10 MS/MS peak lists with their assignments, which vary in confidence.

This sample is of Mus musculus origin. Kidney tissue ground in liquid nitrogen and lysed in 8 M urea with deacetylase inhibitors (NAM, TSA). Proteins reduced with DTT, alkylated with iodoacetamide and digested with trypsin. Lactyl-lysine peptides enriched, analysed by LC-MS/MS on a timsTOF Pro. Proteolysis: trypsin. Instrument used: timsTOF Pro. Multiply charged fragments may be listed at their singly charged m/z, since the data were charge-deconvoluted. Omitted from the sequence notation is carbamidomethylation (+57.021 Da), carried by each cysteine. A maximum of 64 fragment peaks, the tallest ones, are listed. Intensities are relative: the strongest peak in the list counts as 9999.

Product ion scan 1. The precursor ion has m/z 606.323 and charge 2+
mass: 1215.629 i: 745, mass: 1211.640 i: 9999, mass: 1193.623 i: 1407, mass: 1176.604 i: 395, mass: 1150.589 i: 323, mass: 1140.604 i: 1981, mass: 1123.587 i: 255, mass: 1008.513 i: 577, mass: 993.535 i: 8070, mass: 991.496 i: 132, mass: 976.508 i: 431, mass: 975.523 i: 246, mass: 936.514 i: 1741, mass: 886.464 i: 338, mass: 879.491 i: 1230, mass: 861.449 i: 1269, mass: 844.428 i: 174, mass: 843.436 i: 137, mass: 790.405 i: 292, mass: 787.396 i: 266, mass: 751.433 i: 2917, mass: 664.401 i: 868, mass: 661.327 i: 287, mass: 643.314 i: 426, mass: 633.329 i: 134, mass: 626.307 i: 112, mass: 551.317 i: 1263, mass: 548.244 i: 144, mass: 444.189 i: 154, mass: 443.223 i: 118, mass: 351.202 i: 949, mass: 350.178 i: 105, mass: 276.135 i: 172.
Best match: AFGGQSLK[+72.0211]FGK [90%]
Peaks accounted for: b3 = 276.135; y3 = 351.202; b5-NH3 = 444.189; b6 = 548.244; y4 = 551.317; b7-H2O = 643.314; b7 = 661.327; y5 = 664.401; y6 = 751.433; b8-H2O = 843.436; b8 = 861.449; y7 = 879.491; y8 = 936.514; y9-H2O = 975.523; y9-NH3 = 976.508; y9 = 993.535; b9 = 1008.513; y10-NH3 = 1123.587; y10 = 1140.604; prec = 1211.640

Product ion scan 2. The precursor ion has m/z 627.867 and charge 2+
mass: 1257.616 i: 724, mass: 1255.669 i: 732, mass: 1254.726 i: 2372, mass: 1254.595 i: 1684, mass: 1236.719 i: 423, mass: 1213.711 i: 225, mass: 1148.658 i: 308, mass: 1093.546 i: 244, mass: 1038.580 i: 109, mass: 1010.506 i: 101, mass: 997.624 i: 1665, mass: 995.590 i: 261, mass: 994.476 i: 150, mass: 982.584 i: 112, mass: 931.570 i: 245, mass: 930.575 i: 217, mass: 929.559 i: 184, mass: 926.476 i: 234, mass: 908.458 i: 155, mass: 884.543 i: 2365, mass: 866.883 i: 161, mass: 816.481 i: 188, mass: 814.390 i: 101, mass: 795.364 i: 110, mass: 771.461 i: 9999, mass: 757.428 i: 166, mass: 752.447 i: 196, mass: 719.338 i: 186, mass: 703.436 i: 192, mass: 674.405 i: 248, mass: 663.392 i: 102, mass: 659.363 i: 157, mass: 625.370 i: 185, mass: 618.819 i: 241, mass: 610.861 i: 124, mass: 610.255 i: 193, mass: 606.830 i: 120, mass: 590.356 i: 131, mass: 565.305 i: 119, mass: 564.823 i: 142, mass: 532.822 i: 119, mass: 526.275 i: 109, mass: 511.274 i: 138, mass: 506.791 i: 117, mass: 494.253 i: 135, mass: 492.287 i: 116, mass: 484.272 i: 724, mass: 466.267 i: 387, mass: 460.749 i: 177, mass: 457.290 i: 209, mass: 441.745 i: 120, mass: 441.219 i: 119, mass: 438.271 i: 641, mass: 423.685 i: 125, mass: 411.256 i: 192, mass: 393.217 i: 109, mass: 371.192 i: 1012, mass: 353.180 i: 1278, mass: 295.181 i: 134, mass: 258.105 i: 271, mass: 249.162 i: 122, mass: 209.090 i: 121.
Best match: EQLLPVK[+86.0368]DVK [25%]; else EQLLPVKDVK[+86.0368] [15%]; else something unlisted [60%]
Too few site-determining ions to place the modification firmly.
Peaks accounted for, assuming the first: b2 = 258.105; b3-H2O = 353.180; b3 = 371.192; internal PVK[+86.0368] = 411.256; b4-H2O = 466.267; b4 = 484.272; y5 = 674.405; y6 = 771.461; y7 = 884.543; y8 = 997.624; prec = 1254.726

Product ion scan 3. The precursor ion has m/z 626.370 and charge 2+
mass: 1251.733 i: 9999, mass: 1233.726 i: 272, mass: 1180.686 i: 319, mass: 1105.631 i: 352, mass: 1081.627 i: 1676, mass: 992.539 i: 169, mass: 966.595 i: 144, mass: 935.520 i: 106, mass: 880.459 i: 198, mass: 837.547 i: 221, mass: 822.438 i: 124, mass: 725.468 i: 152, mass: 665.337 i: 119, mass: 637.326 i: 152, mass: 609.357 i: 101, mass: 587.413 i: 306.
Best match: AVDELHK[+86.0368]LLK [90%]
Peaks accounted for: y4 = 587.413; a6 = 637.326; b6 = 665.337; y6 = 837.547; y7 = 966.595; b8 = 992.539; y8 = 1081.627; b9 = 1105.631; y9 = 1180.686; prec = 1251.733

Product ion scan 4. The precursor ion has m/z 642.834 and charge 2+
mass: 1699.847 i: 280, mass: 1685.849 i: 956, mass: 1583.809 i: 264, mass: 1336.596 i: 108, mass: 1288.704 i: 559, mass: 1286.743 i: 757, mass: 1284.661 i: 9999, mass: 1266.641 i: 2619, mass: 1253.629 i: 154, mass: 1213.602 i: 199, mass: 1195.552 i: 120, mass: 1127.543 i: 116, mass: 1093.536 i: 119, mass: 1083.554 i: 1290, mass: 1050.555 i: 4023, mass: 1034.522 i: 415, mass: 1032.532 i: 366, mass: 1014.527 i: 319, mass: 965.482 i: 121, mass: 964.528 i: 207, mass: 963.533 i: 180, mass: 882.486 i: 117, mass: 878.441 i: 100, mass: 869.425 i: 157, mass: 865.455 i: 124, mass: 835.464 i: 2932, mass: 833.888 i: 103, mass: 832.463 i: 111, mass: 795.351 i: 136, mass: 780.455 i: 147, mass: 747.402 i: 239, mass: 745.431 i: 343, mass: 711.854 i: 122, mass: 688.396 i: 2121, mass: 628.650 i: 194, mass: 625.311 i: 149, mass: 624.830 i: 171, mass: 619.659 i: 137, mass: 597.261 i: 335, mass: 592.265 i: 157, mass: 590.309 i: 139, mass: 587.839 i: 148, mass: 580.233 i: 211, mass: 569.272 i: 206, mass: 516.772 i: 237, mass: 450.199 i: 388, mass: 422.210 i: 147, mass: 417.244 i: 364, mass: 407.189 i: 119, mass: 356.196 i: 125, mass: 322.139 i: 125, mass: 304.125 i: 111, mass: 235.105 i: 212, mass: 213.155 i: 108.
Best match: SFSQFGK[+86.0368]LER [90%]
Peaks accounted for: b2 = 235.105; b3-H2O = 304.125; b3 = 322.139; y3 = 417.244; b4 = 450.199; y8-H2O++ = 516.772; a5 = 569.272; b5-NH3 = 580.233; y9-H2O++ = 590.309; b5 = 597.261; y5 = 688.396; y6 = 835.464; y8 = 1050.555; prec = 1284.661

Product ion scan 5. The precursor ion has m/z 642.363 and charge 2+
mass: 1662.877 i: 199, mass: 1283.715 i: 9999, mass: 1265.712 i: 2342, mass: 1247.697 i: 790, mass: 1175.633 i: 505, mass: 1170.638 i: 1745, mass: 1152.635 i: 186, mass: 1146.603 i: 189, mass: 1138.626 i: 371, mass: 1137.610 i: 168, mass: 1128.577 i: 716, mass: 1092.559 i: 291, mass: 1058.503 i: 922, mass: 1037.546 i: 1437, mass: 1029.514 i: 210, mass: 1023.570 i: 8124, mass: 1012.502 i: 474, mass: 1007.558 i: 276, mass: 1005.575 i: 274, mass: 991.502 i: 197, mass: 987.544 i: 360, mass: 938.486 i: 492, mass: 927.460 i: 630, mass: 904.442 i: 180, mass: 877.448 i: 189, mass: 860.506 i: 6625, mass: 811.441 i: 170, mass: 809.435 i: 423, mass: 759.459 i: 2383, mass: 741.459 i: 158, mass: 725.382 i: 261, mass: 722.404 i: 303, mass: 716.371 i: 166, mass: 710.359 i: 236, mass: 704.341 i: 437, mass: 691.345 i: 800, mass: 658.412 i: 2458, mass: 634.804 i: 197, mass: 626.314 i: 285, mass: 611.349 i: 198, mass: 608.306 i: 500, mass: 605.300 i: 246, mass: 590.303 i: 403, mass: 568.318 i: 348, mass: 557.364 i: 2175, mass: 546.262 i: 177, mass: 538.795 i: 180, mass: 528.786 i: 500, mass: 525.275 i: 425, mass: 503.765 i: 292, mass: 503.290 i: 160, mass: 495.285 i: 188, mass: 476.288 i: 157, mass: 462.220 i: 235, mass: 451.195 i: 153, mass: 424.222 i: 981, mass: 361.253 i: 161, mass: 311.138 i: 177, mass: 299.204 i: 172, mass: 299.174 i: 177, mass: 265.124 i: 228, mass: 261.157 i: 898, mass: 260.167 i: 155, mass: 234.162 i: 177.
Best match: IFYTTTPVK[+86.0368]K [90%]
Peaks accounted for: b2 = 261.157; internal FY = 311.138; b3 = 424.222; y4 = 557.364; b5-H2O = 608.306; b5 = 626.314; y5 = 658.412; y6 = 759.459; y7 = 860.506; y8 = 1023.570; b9 = 1137.610; y9-H2O = 1152.635; y9 = 1170.638; prec = 1283.715

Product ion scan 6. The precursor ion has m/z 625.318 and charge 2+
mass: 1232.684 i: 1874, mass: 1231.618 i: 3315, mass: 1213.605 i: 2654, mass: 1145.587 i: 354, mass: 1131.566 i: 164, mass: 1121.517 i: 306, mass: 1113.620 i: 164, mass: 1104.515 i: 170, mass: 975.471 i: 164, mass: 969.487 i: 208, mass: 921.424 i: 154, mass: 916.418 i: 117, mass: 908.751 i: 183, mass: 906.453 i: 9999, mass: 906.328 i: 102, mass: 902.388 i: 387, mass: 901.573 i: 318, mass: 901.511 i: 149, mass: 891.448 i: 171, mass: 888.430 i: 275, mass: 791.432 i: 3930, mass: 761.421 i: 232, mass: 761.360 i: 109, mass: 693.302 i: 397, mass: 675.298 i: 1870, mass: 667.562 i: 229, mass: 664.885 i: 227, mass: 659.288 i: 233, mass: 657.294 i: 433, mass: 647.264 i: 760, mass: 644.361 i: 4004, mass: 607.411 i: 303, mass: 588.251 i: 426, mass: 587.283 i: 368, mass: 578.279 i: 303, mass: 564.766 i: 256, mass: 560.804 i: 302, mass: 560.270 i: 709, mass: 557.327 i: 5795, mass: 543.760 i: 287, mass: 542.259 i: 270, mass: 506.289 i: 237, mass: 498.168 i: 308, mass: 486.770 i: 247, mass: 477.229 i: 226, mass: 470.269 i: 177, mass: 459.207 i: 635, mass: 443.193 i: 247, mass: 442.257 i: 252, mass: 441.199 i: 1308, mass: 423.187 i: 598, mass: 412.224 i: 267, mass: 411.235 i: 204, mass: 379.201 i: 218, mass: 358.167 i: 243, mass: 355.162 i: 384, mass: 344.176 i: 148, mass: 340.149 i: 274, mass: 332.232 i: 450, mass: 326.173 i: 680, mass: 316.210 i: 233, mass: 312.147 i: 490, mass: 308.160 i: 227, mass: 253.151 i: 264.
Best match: EK[+86.0368]DFSPEALK [90%]
Peaks accounted for: b2-H2O = 326.173; b2 = 344.176; b3-H2O = 441.199; y4-H2O = 442.257; b3 = 459.207; internal K[+86.0368]DF = 477.229; b9-NH3++ = 543.760; y5 = 557.327; y9++ = 560.804; y6 = 644.361; b5-H2O = 675.298; b5 = 693.302; y7 = 791.432; y8-H2O = 888.430; b7-NH3 = 902.388; y8 = 906.453

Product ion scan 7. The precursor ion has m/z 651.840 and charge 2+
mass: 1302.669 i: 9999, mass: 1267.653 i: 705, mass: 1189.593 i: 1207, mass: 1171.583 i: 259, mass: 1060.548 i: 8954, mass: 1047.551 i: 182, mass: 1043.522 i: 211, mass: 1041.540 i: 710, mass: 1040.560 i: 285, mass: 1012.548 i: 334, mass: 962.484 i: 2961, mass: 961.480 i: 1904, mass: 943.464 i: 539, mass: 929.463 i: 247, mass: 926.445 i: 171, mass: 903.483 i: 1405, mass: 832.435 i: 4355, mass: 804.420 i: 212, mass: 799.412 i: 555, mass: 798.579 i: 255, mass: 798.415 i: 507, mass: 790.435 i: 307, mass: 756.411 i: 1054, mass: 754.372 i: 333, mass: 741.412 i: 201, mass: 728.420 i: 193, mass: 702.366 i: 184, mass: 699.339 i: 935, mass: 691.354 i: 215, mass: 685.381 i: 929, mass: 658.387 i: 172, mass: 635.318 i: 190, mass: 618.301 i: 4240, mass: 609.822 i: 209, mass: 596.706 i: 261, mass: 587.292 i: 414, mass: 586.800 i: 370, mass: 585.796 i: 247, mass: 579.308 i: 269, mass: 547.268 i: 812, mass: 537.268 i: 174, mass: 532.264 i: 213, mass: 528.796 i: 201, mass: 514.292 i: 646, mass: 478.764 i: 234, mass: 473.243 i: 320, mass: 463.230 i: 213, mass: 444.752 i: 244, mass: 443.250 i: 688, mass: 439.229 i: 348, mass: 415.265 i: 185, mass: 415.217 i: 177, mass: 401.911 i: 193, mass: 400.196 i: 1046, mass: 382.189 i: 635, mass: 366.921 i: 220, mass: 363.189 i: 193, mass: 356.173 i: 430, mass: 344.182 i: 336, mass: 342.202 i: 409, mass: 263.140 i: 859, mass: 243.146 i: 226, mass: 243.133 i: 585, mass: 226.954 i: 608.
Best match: LEVEK[+86.0368]AFHPF [90%]
Peaks accounted for: b2 = 243.133; y2 = 263.140; b3 = 342.202; internal EK[+86.0368] = 344.182; internal AFH = 356.173; y3-H2O = 382.189; y3 = 400.196; internal EK[+86.0368]A = 415.217; internal VEK[+86.0368] = 443.250; internal VEK[+86.0368]A = 514.292; y4 = 547.268; y5 = 618.301; b5 = 685.381; a6 = 728.420; b6 = 756.411; y6 = 832.435; b7 = 903.483; y7-H2O = 943.464; y7 = 961.480; a8 = 1012.548; b8 = 1040.560; y8-NH3 = 1043.522; y8 = 1060.548; y9-H2O = 1171.583; y9 = 1189.593; prec = 1302.669

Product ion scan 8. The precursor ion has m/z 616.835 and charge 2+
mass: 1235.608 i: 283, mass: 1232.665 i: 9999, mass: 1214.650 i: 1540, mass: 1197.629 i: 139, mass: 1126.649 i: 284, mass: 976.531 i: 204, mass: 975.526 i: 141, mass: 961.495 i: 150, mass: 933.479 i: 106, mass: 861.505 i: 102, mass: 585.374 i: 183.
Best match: EKDQFK[+86.0368]VPR [40%]; else something unlisted [60%]
Peaks accounted for: y4 = 585.374; b7 = 961.495; y7 = 975.526; prec = 1232.665

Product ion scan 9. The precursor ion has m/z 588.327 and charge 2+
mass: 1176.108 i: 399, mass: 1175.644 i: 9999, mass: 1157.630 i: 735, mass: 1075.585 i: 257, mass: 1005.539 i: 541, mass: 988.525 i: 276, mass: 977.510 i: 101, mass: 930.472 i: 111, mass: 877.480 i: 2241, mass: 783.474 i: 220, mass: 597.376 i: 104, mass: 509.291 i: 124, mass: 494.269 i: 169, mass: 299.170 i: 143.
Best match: VAQPK[+86.0368]EVYR [35%]; else something unlisted [65%]
Peaks accounted for: b3 = 299.170; y7-H2O++ = 494.269; y6 = 877.480; y7-NH3 = 988.525; y7 = 1005.539; prec = 1175.644

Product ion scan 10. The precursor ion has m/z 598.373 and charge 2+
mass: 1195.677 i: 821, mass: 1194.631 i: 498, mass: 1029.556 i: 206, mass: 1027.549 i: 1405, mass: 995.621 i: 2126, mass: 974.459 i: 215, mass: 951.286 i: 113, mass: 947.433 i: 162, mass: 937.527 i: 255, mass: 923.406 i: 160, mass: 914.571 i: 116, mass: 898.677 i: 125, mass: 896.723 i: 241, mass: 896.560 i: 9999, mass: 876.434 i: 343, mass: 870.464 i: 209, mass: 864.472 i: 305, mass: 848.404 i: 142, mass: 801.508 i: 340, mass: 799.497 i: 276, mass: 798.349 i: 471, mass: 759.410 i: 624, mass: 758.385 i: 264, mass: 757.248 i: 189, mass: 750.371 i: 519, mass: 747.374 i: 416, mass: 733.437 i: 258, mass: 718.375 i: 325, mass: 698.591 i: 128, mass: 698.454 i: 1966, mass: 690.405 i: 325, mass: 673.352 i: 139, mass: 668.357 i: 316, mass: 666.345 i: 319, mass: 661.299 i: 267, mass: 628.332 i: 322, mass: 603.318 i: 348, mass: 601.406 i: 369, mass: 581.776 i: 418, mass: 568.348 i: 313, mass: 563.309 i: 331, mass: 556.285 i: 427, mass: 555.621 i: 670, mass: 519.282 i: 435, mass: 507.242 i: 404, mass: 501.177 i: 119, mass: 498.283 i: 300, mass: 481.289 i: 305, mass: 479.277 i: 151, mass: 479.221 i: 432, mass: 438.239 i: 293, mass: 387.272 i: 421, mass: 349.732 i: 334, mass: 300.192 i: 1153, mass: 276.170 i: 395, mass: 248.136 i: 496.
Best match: SIVPTPVK[+86.0368]IR [90%]
Peaks accounted for: b3 = 300.192; y5++ = 349.732; b5 = 498.283; y4 = 601.406; y5 = 698.454; y6 = 799.497; y7 = 896.560; y8 = 995.621